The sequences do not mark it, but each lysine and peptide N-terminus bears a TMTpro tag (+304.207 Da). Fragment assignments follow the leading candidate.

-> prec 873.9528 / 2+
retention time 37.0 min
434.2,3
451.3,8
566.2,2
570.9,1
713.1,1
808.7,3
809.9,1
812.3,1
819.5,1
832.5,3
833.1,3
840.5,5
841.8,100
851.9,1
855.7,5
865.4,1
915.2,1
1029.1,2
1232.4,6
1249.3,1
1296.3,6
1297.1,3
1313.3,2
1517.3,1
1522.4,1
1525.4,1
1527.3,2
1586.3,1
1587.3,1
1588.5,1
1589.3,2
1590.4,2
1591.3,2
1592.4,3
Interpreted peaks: 451.3 = y1; 566.2 = y2
Best candidate: EHM[+15.9949]NTTFDK
Confidence: 0.90
Runners-up: none found
Calculated mass: 1745.8904 Da
Precursor error: +0.4 ppm
Matched intensity: 6%
Bonds covered: 2 of 8
Residues the ladder does not order: E1-F7

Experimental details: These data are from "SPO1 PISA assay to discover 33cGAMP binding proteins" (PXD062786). The sample was taken from Bacillus phage SPO1. Protease for the digest: trypsin. Precursors were fragmented using CID; instrument: Orbitrap Eclipse. The fragment scans are low resolution (about ±0.5 m/z).